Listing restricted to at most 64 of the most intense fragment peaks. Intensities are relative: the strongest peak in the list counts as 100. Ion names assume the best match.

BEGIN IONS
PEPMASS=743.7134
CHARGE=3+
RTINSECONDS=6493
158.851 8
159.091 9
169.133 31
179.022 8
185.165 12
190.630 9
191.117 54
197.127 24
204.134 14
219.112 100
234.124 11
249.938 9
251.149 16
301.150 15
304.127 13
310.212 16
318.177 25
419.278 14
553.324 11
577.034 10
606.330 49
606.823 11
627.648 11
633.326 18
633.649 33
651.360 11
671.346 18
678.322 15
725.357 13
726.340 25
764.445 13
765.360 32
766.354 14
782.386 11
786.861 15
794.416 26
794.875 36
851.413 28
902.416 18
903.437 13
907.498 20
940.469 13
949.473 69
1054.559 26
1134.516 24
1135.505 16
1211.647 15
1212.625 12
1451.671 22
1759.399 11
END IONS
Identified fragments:
  204.13 y(2) +GK
  318.18 y(3) +N
  678.32 y(6) +C(cam)SI
  765.36 y(7) +S
  902.42 y(8) +H
  1451.67 y(13)
  726.34 y(13)^2
  794.88 y(14)^2 +H
  851.41 y(15)^2 +L
  949.47 y(17)^2 +PV
  219.11 b(2) +FA
  301.15 y(3)-17
  940.47 y(17)-18^2
  191.12 a(2)
  169.13 int PV-28
  197.13 int PV
  251.15 int LH
  310.21 int LPV
  651.36 int PVLHGF
Ranking:
1. FALPVLHGFITMHSC(cam)SINGK (very strong, 99%)
Theoretical neutral mass: 2228.1235 Da; Bond coverage: 10 of 19; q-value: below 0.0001; From protein: Phosphatidylinositol-3-phosphatase SAC1 (SACM1L, Q9NTJ5); Protein positions: 185-204

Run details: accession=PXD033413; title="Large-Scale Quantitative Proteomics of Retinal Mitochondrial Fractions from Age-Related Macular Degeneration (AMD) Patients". This one is from Homo sapiens. Experimental condition: material: retinal pigment epithelium, organelle-enriched fraction; clinical group: early AMD (Minnesota Grading System stage 2). Proteins were proteolysed with trypsin. For these measurements the instrument was Orbitrap Fusion Lumos.